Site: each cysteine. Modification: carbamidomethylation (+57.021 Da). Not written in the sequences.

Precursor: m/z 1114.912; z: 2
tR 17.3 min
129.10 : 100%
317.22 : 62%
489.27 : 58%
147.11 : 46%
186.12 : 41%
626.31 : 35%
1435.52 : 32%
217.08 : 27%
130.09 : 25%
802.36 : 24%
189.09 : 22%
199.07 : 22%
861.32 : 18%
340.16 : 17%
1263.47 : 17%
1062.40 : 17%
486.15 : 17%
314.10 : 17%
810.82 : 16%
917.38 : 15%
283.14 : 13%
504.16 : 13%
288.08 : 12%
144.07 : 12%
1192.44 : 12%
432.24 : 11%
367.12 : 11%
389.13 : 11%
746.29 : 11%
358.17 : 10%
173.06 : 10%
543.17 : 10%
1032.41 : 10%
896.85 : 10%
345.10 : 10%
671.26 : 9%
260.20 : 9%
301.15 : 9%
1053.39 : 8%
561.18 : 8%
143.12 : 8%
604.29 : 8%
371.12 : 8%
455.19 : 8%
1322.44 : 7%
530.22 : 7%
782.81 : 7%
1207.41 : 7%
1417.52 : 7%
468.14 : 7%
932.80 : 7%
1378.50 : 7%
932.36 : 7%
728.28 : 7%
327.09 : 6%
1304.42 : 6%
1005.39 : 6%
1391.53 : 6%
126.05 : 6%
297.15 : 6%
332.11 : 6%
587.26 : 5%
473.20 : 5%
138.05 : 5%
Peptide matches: no peptide assigned
Measured neutral mass: 2227.809 Da

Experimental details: Origin (species): Equus caballus. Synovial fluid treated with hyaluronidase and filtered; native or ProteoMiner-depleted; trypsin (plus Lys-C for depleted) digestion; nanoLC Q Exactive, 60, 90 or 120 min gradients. Peptides were produced with trypsin as the protease. Instrument: Q Exactive.